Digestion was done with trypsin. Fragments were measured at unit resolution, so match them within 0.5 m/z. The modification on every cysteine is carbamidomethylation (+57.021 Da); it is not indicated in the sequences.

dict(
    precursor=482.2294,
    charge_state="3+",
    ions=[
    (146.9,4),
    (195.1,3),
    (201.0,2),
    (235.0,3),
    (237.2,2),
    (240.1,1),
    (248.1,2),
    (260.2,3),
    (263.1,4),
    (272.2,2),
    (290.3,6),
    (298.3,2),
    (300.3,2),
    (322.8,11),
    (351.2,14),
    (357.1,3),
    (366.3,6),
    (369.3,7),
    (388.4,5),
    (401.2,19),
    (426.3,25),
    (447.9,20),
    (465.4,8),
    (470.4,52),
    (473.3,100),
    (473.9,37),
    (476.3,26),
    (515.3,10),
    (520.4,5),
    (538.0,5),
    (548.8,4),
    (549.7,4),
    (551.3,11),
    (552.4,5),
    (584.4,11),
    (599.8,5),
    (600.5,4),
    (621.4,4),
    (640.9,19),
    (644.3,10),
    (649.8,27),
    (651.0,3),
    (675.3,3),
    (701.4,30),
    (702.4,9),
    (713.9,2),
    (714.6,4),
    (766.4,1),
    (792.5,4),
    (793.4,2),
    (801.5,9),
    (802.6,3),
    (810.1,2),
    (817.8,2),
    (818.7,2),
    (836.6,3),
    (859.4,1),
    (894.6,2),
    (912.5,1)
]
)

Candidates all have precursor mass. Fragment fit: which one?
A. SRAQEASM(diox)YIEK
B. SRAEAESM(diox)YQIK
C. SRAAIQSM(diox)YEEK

Answer: B
Looking at matched b and y ions, we get 6 for A, 16 for B and 7 for C.

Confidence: 0.90
Peaks accounted for:
260.2: y2
388.4: y3
551.3: y4
801.5: y6
401.2: y6 2+
515.3: b5
644.3: b6
322.8: b6 2+
366.3: b7 2+
447.9: b8 2+
649.8: b11 2+
426.3: b4-H2O
584.4: b10-H2O 2+
640.9: b11-H2O 2+
476.3: precursor-H2O 3+
552.4: y4 M+1
802.6: y6 M+1